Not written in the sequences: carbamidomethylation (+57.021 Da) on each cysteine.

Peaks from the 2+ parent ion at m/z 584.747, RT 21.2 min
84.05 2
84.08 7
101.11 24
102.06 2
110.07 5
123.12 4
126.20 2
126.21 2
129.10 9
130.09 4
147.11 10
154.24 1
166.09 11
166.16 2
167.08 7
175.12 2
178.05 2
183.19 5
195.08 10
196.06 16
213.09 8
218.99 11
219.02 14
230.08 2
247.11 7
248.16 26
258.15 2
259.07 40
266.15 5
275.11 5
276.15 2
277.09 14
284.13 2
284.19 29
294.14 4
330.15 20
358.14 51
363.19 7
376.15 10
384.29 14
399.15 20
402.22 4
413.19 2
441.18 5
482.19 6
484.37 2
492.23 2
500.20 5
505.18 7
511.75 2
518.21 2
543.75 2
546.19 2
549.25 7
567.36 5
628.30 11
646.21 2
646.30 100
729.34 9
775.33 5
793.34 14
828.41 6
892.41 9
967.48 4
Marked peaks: {"84.05": "immonium E-H2O", "84.08": "immonium K-NH3", "101.11": "immonium K", "102.06": "a1", "129.10": "y1-H2O", "130.09": "y1-NH3", "147.11": "y1", "213.09": "b2-CH4SO", "247.11": "int. M[Oxidation]V", "248.16": "y2", "259.07": "b2-H2O", "277.09": "b2", "358.14": "b3-H2O", "363.19": "y3", "376.15": "b3", "399.15": "int. PGED", "492.23": "y4", "500.20": "int. PGEDT", "505.18": "b4-H2O", "549.25": "y5", "628.30": "y6-H2O", "646.30": "y6", "729.34": "y7-CH4SO", "775.33": "y7-H2O", "793.34": "y7", "828.41": "y8-CH4SO", "892.41": "y8"}
Top hit: EM[Oxidation]VM[Oxidation]PGEDTK
Confidence: near certain, 99%
Modifications: oxidation on M2 and oxidation on M4 | Share of listed intensity explained: 66% | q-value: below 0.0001

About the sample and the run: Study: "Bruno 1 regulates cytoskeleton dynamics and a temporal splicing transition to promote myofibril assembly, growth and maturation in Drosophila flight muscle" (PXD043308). Sample from Drosophila melanogaster. The sample: material: flight muscle. The protein sample was treated with trypsin for digestion. Fragmentation was carried out by HCD, with Q Exactive HF as the instrument.